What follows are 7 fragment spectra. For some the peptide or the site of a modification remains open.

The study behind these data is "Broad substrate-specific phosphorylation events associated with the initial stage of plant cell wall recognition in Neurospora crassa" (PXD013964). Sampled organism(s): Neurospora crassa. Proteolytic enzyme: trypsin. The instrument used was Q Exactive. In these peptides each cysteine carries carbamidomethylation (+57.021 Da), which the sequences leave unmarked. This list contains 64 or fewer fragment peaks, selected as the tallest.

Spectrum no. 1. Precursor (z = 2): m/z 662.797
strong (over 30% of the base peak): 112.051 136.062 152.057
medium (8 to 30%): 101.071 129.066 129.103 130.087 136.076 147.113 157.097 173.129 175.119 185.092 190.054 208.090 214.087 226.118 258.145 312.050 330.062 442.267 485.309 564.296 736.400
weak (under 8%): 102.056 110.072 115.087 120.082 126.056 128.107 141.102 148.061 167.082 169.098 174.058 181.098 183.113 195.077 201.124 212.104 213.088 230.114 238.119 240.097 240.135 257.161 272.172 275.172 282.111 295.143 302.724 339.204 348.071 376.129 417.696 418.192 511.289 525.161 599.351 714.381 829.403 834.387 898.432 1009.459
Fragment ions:
101.071 imm(Q)
129.103 y1-18
130.087 y1-17
147.113 y1
173.129 a2
183.113 b2-18
201.124 b2
257.161 y2-18
258.145 y2-17
275.172 y2
485.309 y4
599.351 y5
714.381 y6
829.403 y7
898.432 y8-98
Best match: VTQS(+79.97)DDNPLQK
Certainty: highly likely
Calculated mass: 1323.5708 Da; Neutral mass: 1323.579 Da

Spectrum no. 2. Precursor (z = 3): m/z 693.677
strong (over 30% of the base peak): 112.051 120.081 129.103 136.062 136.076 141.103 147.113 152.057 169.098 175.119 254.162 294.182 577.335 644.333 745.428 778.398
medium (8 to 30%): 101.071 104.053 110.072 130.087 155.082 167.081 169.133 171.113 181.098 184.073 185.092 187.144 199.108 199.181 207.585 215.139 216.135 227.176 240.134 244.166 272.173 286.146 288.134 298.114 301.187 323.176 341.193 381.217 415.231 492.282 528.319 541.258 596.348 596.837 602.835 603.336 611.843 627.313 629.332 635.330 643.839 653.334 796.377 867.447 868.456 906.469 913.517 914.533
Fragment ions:
120.081 imm(F)
129.103 y1-18
130.087 y1-17
147.113 y1
199.108 b2-17
216.135 b2
240.134 internal PAA
294.182 y2
381.217 y3
577.335 y5
627.313 b6-98
745.428 y7
913.517 y9
Best match: SKS(+79.97)ENVPAATTPAPAPVSFK
Certainty: less likely
Other candidates: SKSENVPAATT(+79.97)PAPAPVSFK, less likely; SKSENVPAAT(+79.97)TPAPAPVSFK, less likely; S(+79.97)KSENVPAATTPAPAPVSFK, less likely
Positional isomers that this scan does not fully resolve.
Neutral mass: 2078.009 Da

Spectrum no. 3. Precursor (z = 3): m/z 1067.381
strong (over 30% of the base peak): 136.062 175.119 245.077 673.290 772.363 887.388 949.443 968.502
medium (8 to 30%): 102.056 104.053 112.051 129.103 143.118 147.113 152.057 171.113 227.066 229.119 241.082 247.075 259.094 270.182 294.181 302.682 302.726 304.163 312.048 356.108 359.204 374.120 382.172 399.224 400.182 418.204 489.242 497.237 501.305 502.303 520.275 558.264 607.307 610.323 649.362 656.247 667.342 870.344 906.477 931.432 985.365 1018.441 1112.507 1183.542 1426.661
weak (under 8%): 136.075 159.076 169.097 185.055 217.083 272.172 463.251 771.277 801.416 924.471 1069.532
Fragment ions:
102.056 imm(E)
104.053 imm(M)
143.118 a2
171.113 b2
175.119 y1
270.182 b3
304.163 y2
356.108 internal EDE-18
374.120 internal EDE
399.224 b4
418.204 y3
489.242 y4
558.264 y5-98
656.247 y5
673.290 y6-98
771.277 y6
772.363 y7-98
870.344 y7
887.388 y8-98
985.365 y8
1018.441 y9-98
Best match: AVVELS(+79.97)DNDEDEDEEEDAMDVDS(+79.97)ANER
Certainty: highly likely
Calculated mass: 3199.1221 Da; Neutral mass: 3199.121 Da

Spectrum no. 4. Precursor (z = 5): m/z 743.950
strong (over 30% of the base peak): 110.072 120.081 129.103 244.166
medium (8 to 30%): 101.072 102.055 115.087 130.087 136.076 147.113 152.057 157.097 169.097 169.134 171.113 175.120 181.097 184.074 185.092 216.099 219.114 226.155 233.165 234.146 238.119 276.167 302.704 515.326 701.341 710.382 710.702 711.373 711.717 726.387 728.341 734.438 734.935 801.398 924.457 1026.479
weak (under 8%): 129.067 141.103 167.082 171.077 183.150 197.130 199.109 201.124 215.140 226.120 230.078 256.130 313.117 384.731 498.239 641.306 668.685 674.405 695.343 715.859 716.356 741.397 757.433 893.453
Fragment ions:
102.055 imm(E)
110.072 imm(H)
120.081 imm(F)
129.103 y1-18
130.087 y1-17
147.113 y1
226.155 y2-18
233.165 a2
238.119 internal PSA-18
244.166 y2
256.130 internal PSA
641.306 b5
728.341 b6
741.397 y6
924.457 b8
Best match: IFEHNSPVNTPSPSAATEEISKNDLES(+79.97)PERDPK
Certainty: less likely
Other candidates: IFEHNSPVNT(+79.97)PSPSAATEEISKNDLESPERDPK, less likely; IFEHNSPVNTPS(+79.97)PSAATEEISKNDLESPERDPK, less likely
Positional isomers that this scan does not fully resolve.
Neutral mass: 3714.714 Da

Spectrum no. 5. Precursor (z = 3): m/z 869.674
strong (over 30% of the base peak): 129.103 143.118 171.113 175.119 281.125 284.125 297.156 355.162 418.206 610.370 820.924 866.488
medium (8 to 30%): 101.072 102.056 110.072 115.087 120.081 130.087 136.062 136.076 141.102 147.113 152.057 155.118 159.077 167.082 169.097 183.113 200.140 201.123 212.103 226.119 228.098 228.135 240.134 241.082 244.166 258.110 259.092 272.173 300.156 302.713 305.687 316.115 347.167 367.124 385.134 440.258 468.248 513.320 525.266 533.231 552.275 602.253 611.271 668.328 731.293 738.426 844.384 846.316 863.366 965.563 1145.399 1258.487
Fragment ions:
102.056 imm(E)
143.118 a2
171.113 b2
175.119 y1
258.110 internal ADA
284.125 internal PAD
300.156 b3
316.115 internal EEG
347.167 y3
355.162 internal PADA
418.206 y4
468.248 internal PADAL
533.231 y5
602.253 y6-98
668.328 b7-18
731.293 y7-98
846.316 y8-98
Best match: AVEEGSLPADALLS(+79.97)DDDES(+79.97)DAGDR
Certainty: more likely than not
Other candidates: AVEEGS(+79.97)LPADALLSDDDES(+79.97)DAGDR, less likely
Positional isomers that this scan does not fully resolve.
Neutral mass: 2606.000 Da

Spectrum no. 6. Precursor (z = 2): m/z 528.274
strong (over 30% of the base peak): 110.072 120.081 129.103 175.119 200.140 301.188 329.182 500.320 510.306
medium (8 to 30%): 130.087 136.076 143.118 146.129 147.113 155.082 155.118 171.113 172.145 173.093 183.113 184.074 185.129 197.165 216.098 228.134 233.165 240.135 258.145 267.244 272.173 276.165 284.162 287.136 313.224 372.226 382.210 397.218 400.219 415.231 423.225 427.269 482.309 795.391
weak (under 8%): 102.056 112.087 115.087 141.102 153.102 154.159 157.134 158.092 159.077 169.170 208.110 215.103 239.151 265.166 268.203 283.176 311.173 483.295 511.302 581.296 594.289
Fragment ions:
102.056 imm(E)
120.081 imm(F)
129.103 y1-18
130.087 y1-17
147.113 y1
233.165 a2
258.145 y2-18
423.225 y3
581.296 y5
795.391 y7
Best match: IFDVSAFEK
Certainty: highly likely
Calculated mass: 1054.5335 Da; Neutral mass: 1054.533 Da

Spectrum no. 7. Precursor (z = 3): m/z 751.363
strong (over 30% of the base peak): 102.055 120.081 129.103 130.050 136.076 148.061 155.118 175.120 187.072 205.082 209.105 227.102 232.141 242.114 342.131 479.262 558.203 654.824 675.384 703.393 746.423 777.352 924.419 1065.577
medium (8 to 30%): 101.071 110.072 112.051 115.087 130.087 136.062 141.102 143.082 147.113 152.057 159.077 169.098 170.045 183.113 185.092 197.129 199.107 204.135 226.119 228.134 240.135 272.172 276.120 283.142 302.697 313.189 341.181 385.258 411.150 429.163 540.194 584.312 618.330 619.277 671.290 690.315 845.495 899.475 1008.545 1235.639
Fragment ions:
102.055 imm(E)
130.050 y1-18
148.061 y1
187.072 y2-18
205.082 y2
228.134 b2
276.120 y3
618.330 b11^2
1235.639 b11
Best match: LNAKKTDLT(+79.97)AVPEDSELAAGE
Certainty: more likely than not
Other candidates: LNAKKT(+79.97)DLTAVPEDSELAAGE, less likely
Positional isomers that this scan does not fully resolve.
Neutral mass: 2251.067 Da